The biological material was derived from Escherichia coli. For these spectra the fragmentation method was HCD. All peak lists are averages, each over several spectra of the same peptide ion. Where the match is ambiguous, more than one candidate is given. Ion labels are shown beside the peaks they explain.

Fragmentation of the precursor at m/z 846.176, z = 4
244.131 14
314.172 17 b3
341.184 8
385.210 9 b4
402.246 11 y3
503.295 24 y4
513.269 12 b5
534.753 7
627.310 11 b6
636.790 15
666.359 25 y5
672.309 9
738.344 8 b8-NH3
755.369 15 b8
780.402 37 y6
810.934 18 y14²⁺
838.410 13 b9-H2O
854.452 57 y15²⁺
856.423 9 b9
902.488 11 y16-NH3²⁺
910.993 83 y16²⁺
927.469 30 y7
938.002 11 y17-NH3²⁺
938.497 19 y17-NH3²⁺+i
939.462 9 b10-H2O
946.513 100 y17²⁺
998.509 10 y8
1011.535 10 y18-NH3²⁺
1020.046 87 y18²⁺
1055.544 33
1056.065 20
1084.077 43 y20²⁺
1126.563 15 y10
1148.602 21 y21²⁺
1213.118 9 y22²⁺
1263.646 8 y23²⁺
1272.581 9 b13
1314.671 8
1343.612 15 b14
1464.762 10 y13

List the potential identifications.
VVDAQNGATTEEGAFALSRPLQAGAFNYTLNR
Confidence in the match: 99%

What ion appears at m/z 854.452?
The peak at m/z 854.452 comes from y15²⁺, that is, the last 15 residues (SRPLQAGAFNYTLNR), charge 2+.

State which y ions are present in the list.
y3, y4, y5, y6, y7, y8, y10, y13, y14, y15, y16, y17, y18, y20, y21, y22 and y23.

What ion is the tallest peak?
The peak at m/z 946.513 is the ion y17²⁺, which here means the last 17 residues (ALSRPLQAGAFNYTLNR), charge 2+.

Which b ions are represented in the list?
b3, b4, b5, b6, b8, b9, b13 and b14.